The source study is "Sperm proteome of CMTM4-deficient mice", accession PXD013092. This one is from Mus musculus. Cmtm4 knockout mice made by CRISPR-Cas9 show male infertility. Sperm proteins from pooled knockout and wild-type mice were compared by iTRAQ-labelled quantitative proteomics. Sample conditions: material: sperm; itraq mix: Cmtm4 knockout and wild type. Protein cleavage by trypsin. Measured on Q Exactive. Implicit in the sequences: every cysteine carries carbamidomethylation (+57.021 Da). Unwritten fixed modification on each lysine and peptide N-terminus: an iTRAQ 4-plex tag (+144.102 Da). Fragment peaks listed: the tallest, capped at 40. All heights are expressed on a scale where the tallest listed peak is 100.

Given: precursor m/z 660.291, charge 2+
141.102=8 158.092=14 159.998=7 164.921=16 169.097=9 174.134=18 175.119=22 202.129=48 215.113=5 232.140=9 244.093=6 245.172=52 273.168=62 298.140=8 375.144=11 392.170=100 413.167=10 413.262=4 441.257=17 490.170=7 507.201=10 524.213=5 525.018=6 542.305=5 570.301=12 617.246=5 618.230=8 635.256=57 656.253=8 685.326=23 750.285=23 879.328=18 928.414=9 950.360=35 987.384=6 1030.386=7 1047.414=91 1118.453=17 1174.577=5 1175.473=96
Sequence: GAPAEDQDCGR [99%]
PTMs: only the fixed ones; Explained intensity: 84%; Backbone bonds with an ion: 10 of 10; Organism: Mus musculus; Stretches of unproven order: none
Matched peaks: 141.102 internal-AP-CO, 158.092 y1-NH3, 169.097 internal-AP, 174.134 a1, 175.119 y1, 202.129 b1, 215.113 y2-NH3, 232.140 y2, 244.093 internal-DQ, 245.172 a2, 273.168 b2, 298.140 internal-PAE, 375.144 y3-NH3, 392.170 y3, 413.167 internal-PAED, 413.262 a4, 441.257 b4, 490.170 y4-NH3, 507.201 y4, 524.213 y9^2, 542.305 a5, 570.301 b5, 617.246 y5-H2O, 618.230 y5-NH3, 635.256 y5, 656.253 internal-PAEDQD, 685.326 b6, 750.285 y6, 879.328 y7, 928.414 b8, 950.360 y8, 1030.386 y9-NH3, 1047.414 y9, 1118.453 y10